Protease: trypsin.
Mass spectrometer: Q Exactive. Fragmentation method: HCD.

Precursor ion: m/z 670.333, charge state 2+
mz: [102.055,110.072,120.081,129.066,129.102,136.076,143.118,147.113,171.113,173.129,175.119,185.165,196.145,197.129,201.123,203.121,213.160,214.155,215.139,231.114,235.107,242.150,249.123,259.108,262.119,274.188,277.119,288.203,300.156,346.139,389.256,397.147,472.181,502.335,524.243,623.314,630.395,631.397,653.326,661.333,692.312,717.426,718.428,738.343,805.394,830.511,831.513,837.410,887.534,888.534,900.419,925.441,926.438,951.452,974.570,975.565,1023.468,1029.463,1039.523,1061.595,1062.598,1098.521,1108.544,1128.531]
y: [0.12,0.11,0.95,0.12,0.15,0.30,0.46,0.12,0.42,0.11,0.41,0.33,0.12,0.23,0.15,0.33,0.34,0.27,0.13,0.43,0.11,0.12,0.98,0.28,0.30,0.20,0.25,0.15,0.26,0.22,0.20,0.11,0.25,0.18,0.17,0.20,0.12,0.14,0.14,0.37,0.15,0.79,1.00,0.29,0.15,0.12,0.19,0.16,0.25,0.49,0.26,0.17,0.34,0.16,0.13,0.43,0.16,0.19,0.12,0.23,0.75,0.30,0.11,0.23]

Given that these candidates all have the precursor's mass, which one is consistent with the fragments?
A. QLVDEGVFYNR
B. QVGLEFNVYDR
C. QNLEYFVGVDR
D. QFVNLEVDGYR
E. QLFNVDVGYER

QLFNVDVGYER, candidate E. Ion matches (b and y): 3 for A, 1 for B, 2 for C, 2 for D and 8 for E.

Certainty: 99%
Interpreted peaks: 175.119 = y1; 524.243 = y4; 623.314 = y5; 738.343 = y6; 837.410 = y7; 951.452 = y8; 1098.521 = y9; 242.150 = b2; 214.155 = a2; 661.333 = precursor-H2O++; 102.055 = immonium E; 120.081 = immonium F; 136.076 = immonium Y